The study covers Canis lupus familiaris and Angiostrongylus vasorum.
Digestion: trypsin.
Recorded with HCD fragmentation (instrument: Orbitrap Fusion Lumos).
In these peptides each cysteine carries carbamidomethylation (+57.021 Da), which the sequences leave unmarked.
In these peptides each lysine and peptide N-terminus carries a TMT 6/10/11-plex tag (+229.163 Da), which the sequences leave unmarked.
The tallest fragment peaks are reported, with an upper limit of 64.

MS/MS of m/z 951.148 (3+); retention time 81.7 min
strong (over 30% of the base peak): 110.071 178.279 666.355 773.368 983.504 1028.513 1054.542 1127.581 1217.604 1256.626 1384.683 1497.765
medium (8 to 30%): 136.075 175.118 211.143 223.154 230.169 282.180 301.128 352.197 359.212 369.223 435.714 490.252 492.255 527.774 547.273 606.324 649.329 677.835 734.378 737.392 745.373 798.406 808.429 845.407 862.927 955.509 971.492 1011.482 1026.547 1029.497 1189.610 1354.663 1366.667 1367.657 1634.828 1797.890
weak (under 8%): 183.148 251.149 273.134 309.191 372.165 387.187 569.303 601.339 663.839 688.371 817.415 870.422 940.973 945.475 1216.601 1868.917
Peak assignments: 1217.604 = b9+, 773.368 = b5+, 1054.542 = b8+, 1384.683 = y13+, 1028.513 = y10+, 1497.765 = y14+, 666.355 = y6+, 983.504 = b7+, 1127.581 = y11+, 110.071 = immonium H, 1256.626 = y12+, 677.835 = b10++, 649.329 = y6-NH3+, 1189.610 = a9+, 862.927 = b13++, 798.406 = b12++, 1367.657 = y13-NH3+, 230.169 = tag ion, 737.392 = y7+, 955.509 = a7+, 1011.482 = y10-NH3+, 369.223 = y3+, 359.212 = b1+, 547.273 = b3+, 808.429 = y8+, 136.075 = immonium Y, 971.492 = y9+, 352.197 = y3-NH3+, 282.180 = internal-PLA, 734.378 = b11++, 223.154 = internal-HI-CO, 490.252 = b2+, 1366.667 = y13-H2O+, 1634.828 = y15+, 1354.663 = b10+, 175.118 = y1+, 1026.547 = a8+, 745.373 = a5+, 211.143 = internal-PL, 1797.890 = y16+, 301.128 = internal-YH, 273.134 = internal-YH-CO, 945.475 = parent-NH3+++, 940.973 = b15++, 183.148 = internal-PL-CO, 251.149 = internal-HI, 870.422 = b6+, 1868.917 = y17+, 372.165 = internal-AYH, 569.303 = y5+
Likeliest peptide: EMGPEPLAYHIQEVGYAAPP(ox)SPPR, 70% or another sequence or form, 30%
Measured neutral mass: 2850.422 Da